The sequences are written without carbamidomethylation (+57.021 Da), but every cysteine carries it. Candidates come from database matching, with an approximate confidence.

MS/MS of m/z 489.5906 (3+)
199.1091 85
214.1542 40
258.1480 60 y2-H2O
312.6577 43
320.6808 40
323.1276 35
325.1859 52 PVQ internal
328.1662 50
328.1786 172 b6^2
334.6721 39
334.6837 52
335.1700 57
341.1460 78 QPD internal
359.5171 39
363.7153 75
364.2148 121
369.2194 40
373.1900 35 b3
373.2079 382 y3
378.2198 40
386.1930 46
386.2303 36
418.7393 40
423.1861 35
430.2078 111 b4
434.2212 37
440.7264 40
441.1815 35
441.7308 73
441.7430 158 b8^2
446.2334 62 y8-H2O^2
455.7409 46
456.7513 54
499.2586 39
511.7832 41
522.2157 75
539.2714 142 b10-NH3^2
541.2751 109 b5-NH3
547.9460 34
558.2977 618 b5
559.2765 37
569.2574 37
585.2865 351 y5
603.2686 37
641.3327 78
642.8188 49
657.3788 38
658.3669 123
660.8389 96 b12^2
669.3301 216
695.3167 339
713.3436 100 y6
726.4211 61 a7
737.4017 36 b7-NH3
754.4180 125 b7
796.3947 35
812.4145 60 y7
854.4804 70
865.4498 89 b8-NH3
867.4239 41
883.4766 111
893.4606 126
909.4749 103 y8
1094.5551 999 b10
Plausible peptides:
1) RESGKPVQPDPEK (confidence 0.99)
PTMs: none
Elemental formula: C62H103N19O22
Precursor error: -1.7 ppm
Intensity explained: 59%
Bonds covered: 8 of 12

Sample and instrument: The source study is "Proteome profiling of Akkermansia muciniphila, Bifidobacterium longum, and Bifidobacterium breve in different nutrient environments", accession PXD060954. The sample was obtained from Akkermansia muciniphila ATCC BAA-835. The study asks how glycans shape growth and protein expression of Akkermansia muciniphila, Bifidobacterium breve and Bifidobacterium longum in monoculture and pairwise co-culture. Cultures were grown anaerobically for 24 h in BHI base medium alone or with glucose + N-acetylglucosamine, mucin or arabinoxylan, with three biological replicates each, and analysed by label-free proteomics. The digesting enzyme was trypsin. Spectrometer: timsTOF Pro.